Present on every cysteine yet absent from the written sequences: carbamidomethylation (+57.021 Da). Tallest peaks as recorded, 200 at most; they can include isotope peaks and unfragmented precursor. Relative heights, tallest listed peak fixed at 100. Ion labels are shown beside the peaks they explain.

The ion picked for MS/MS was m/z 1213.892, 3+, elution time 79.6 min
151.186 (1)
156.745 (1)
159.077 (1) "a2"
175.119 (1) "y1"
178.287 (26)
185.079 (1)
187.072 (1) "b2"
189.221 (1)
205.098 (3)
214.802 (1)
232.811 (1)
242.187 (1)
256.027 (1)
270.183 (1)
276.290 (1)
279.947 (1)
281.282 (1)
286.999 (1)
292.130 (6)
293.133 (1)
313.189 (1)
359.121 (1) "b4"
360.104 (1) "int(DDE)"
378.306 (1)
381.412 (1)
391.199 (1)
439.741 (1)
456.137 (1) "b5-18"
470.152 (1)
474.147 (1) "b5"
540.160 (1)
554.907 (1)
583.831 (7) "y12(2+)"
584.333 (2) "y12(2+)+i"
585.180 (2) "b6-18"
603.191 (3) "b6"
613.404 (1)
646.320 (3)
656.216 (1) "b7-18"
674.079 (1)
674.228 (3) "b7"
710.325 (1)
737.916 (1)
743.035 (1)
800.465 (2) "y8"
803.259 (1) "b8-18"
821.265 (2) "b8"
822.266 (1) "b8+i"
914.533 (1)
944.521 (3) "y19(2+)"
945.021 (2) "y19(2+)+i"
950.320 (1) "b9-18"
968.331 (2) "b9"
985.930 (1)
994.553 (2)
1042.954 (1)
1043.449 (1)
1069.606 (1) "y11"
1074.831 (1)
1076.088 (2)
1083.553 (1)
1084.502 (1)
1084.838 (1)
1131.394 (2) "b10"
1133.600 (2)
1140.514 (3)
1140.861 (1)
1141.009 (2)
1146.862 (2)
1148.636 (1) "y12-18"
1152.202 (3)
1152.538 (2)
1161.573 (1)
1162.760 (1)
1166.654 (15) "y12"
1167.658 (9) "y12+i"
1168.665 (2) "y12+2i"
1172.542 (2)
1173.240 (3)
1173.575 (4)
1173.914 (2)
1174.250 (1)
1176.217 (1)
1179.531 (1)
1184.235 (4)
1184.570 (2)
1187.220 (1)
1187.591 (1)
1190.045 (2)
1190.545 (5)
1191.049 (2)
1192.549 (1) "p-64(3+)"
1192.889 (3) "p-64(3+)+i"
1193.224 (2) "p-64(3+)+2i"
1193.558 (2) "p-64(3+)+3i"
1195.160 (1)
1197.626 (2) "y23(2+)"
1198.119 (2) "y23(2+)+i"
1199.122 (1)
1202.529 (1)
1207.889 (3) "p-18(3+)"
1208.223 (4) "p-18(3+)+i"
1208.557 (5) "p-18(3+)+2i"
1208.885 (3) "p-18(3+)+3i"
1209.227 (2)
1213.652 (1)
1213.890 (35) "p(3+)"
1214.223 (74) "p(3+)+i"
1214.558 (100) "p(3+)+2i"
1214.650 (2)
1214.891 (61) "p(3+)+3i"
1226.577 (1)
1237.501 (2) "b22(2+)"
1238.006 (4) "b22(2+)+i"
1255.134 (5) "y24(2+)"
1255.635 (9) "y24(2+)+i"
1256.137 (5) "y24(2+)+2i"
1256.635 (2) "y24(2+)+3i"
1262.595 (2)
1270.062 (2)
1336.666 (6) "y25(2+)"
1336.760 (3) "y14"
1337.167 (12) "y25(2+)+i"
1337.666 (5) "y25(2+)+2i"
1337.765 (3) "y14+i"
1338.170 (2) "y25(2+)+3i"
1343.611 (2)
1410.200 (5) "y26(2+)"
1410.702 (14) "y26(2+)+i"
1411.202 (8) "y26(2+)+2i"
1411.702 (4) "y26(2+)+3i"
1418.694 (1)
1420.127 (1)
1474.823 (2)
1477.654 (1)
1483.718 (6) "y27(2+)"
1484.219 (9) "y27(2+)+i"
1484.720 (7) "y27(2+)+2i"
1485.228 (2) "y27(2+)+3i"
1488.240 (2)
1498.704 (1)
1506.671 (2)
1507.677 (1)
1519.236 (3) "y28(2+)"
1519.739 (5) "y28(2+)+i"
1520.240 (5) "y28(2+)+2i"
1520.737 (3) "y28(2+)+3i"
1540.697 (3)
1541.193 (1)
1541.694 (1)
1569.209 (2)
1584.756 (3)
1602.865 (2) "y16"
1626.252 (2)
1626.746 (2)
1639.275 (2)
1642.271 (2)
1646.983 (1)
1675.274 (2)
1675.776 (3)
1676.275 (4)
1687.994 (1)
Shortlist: {"DAGDDEAM(ox)FYDEDYVTALEHGLPPTAGLGIGIDR": "fairly high, 90%"}
PTMs: oxidation on M8 | Monoisotopic mass: 3638.6359 Da | Bonds covered: 16 of 33 | Protein match: Lysine--tRNA ligase (lysS, Q8XD57) | Organism: Escherichia coli | Precursor neutral mass: 3638.654 Da

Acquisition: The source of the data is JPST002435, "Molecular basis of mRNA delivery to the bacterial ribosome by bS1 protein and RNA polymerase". Taxon: Escherichia coli. Sample details: fraction: peptide SEC fraction 6. Digestion enzyme: trypsin. Instrument: Orbitrap Fusion Lumos, HCD.